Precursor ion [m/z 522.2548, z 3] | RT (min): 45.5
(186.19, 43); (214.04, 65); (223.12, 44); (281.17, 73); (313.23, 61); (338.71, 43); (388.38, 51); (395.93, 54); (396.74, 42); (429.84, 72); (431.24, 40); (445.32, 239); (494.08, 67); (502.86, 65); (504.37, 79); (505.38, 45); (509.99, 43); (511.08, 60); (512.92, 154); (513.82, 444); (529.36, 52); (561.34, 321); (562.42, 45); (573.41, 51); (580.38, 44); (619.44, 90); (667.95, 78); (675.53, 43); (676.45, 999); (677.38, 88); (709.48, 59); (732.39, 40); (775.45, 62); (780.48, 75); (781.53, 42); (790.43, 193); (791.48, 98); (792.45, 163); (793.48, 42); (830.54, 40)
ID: NVVSEFNVDPTESK 99%
PTMs: none; Chemical formula: C67H105N17O26; Precursor error: +0.6 ppm; Explained intensity: 31%; Precursor neutral mass: 1563.743 Da; Residues whose order the peaks leave open: N1-V3, S4-E5, F6-N7, V8-D9, P10-K14
Fragment annotation:
| m/z | ion |
|---|---|
| 561.34 | y5 |
| 281.17 | y5++ |
| 775.45 | y7 |
| 388.38 | y7++ |
| 313.23 | b3 |
| 529.36 | b5 |
| 790.43 | b7 |
| 395.93 | b7++ |
| 502.86 | b9++ |
| 186.19 | a2 |
| 445.32 | y8++ or b8++ |
| 562.42 | y5 M+1 |
| 791.48 | b7 M+1 |

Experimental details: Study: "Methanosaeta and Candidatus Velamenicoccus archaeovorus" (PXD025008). The sample: run type: fraction series; organism: Methanosaeta and Candidatus Velamenicoccus archaeovorus (enrichment culture); material: cells; medium: methanogenic medium with limonene as carbon source; fraction: gel slice 10. Proteolysis: trypsin. Instrument and fragmentation method: LTQ Orbitrap Velos, CID. The fragment scans are low resolution (about ±0.5 m/z).